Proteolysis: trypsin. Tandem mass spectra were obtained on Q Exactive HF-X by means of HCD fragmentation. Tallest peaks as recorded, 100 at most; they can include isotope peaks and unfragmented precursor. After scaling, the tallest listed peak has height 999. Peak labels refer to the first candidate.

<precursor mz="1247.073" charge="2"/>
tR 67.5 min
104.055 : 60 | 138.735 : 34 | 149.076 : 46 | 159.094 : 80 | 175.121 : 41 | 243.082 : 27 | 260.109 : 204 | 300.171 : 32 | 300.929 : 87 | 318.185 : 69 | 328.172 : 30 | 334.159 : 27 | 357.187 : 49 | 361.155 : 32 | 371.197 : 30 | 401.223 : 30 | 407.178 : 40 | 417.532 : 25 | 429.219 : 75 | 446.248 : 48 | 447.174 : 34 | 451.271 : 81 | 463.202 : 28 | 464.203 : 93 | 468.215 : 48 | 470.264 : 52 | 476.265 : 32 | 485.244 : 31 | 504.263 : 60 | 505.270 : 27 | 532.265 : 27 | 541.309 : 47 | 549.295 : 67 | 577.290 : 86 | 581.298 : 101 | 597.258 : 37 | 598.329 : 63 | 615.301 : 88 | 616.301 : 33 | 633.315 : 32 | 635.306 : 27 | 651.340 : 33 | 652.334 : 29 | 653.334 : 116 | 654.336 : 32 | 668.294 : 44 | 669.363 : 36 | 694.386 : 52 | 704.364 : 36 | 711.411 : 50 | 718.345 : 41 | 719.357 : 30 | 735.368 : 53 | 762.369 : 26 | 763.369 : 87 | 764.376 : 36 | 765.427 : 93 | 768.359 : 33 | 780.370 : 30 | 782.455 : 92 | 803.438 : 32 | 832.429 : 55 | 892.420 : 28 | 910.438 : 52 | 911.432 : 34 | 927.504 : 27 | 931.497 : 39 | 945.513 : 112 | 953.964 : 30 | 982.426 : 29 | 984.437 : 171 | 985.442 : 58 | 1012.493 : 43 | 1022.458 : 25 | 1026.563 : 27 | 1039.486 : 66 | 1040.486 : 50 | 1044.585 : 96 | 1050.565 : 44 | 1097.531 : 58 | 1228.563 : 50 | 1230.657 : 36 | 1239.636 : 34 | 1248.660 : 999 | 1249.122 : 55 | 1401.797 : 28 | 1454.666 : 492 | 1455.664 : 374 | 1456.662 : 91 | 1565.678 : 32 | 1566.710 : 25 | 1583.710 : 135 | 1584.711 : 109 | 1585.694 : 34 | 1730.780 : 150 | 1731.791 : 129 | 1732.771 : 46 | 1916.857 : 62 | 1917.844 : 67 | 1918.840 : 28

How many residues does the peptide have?
Length: 20 residues.

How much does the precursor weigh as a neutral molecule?
It is 2492.131 Da, since (m/z − 1.00728) × 2 gives that value.

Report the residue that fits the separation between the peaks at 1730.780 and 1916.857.
Observed 186.077, residue mass 186.079, matched to tryptophan (W).

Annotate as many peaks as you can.
y1 +R = 175.121 | y3 +LY = 451.271 | y5 +SD = 653.334 | y6 +D = 768.359 | y8 +SE = 984.437 | y9 +I = 1097.531 | y10 +M = 1228.563 | y12 +PE = 1454.666 | y13 +E = 1583.710 | y14 +F = 1730.780 | y15 +W = 1916.857 | b2 +MQ = 260.109 | b3 +F = 407.178 | b4 +G = 464.203 | b5 +L = 577.290 | b6 +W = 763.369 | b7 +F = 910.438 | b8 +E = 1039.486 | b2-NH3 = 243.082 | b4-NH3 = 447.174 | b7-H2O = 892.420 | b8-NH3 = 1022.458 | a5 = 549.295 | internal FGL = 318.185 | internal WF = 334.159 | internal QFGL = 446.248 | internal WFE = 463.202 | imm(M) = 104.055 | imm(W) = 159.094 | y5 M+1 = 654.336 | b6 M+1 = 764.376 | y8 M+1 = 985.442 | b8 M+1 = 1040.486 | y12 M+1 = 1455.664 | y12 M+2 = 1456.662 | y13 M+1 = 1584.711 | y14 M+1 = 1731.791

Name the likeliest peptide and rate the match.
- MQFGLWFEPEMISEDSDLYR (very strong, 99%)

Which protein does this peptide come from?
Alpha-galactosidase (KII88_02205, A0AB35FY71, Leuconostoc gelidum), residues 410 to 429 (shared; other genes: 1).